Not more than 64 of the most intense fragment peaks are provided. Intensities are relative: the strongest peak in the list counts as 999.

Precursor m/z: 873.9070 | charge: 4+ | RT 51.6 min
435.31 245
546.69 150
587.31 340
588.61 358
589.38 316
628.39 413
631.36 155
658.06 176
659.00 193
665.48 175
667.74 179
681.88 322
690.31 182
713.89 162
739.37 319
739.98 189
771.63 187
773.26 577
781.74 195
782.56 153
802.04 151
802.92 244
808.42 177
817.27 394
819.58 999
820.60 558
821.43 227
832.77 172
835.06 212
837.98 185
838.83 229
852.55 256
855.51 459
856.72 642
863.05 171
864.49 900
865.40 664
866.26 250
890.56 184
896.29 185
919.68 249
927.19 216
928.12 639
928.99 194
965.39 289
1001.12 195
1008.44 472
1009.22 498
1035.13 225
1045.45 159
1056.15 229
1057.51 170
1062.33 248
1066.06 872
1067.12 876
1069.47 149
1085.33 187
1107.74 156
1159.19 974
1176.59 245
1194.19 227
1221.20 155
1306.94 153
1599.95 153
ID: LN(deam)VFKNDQDTWDYTNPNLSGQGDPGSNPNKR
Estimated confidence: 40%
Runners-up: LNVFKN(deam)DQDTWDYTNPNLSGQGDPGSNPNKR [35%]; LNVFKNDQ(deam)DTWDYTNPNLSGQGDPGSNPNKR [10%]
Precursor neutral mass: 3491.599 Da
Interpreted peaks under the best match:
* 819.58 = y(16)^2
* 1159.19 = y(21)^2
* 1066.06 = y(20)^2
* 928.12 = b(15)^2
* 773.26 = y(21)^3
* 1008.44 = y(19)^2
* 628.39 = y(5)
* 681.88 = b(11)^2
* 739.37 = b(12)^2
* 435.31 = y(8)^2
* 1176.59 = b(10)
* 1056.15 = y(28)^3
* 927.19 = y(18)^2
* 713.89 = y(14)^2
* 546.69 = y(16)^3

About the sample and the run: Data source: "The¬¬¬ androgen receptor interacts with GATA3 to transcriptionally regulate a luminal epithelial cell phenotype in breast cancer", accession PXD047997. The analysed material came from Homo sapiens. The sample: material: breast cancer cell line chromatin; extract: chromatin immunoprecipitation (RIME). Proteins were cut into peptides with trypsin. Precursors were fragmented using CID; instrument: LTQ Orbitrap Velos. Low-resolution MS/MS; allow 0.5 m/z on fragment masses.